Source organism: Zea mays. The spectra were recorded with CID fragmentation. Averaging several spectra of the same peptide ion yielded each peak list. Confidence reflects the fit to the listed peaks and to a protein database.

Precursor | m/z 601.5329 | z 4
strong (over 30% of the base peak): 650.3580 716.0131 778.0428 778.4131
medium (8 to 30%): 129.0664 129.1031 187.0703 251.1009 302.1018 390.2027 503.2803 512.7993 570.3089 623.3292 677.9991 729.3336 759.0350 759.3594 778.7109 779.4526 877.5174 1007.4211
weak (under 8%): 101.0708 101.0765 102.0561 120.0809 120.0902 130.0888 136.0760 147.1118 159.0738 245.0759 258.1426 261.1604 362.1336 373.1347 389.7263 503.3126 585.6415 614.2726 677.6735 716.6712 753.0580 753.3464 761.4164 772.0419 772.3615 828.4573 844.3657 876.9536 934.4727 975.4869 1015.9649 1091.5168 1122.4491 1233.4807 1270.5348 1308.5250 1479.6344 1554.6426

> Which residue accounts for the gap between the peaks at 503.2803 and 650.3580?
The gap is 147.0777, which matches phenylalanine (F), residue mass 147.0684.

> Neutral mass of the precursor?
In daltons, 2402.102, from (m/z − 1.00728) × 4.

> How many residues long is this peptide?
The peptide is 21 residues long.

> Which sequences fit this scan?
AGEDYDGGRDLDDFVKFINEK [very strong]

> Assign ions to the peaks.
650.3580	y5
778.0428	y20+++
716.0131	y18+++
759.3594	y19+++ M+1
390.2027	y3
503.2803	y4
129.0664	b2
187.0703	int. GE
512.7993	y8++
877.5174	y7
129.1031	y1-H2O
570.3089	y9++
623.3292	y16+++
759.0350	y19+++
302.1018	int. GED
102.0561	immonium E
136.0760	immonium Y
159.0738	int. GE-CO
258.1426	y2-H2O
120.0809	immonium F
147.1118	y1
245.0759	int. ED
261.1604	int. FI
934.4727	y16++
101.0708	a2
130.0888	y1-NH3
373.1347	b4
389.7263	y6++
677.6735	y17+++
761.4164	y6-NH3
876.9536	y15++

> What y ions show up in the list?
y1, y3, y4, y5, y6, y7, y8, y9, y15, y16, y17, y18, y19 and y20.

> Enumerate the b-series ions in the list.
b2 and b4.

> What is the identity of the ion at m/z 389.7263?
You are looking at y6++ at m/z 389.7263, which corresponds to the last 6 residues (KFINEK), charge 2+.